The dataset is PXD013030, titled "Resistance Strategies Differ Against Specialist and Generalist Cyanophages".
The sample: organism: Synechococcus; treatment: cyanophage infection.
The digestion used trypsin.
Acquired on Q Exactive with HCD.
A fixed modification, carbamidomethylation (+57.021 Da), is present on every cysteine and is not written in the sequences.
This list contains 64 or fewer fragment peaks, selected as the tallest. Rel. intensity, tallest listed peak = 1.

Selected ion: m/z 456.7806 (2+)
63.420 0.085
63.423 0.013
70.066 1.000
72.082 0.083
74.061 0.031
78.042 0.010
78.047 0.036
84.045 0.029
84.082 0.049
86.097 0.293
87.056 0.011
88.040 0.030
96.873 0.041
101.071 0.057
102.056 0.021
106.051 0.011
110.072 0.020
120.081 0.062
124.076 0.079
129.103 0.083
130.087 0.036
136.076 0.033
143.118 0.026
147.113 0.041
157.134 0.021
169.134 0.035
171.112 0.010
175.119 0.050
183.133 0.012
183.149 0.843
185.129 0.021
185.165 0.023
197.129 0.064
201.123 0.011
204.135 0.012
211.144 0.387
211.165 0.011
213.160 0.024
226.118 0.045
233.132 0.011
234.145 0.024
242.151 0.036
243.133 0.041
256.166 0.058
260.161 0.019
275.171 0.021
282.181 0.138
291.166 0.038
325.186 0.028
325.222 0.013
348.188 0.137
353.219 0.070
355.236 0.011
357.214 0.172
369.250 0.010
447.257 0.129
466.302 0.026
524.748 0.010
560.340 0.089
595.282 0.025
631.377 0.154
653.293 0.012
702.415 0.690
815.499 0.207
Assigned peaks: y1 +K (147.113); y2 +S (234.145); y3 +G (291.166); y4 +G (348.188); y5 +V (447.257); y6 +I (560.340); y7 +A (631.377); y8 +A (702.415); y9 +L (815.499); b2 +PL (211.144); b3 +A (282.181); b4 +A (353.219); b5 +I (466.302); y1-H2O (129.103); y1-NH3 (130.087); a2 (183.149); a4 (325.222); internal LA-CO (157.134); internal LA (185.129); internal IV-CO (185.165); internal IV (213.160); internal LAA (256.166); internal AAIV (355.236); internal LAAI (369.250); immonium P (70.066); immonium V (72.082); immonium K-NH3 (84.082); immonium L/I (86.097)
Leading candidate: PLAAIVGGSK 0.99
Modifications: none; Molecular formula: C41H73N11O12; Matched intensity: 79%; Cleavages seen: 9 of 9; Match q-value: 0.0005; Order taken from the database: none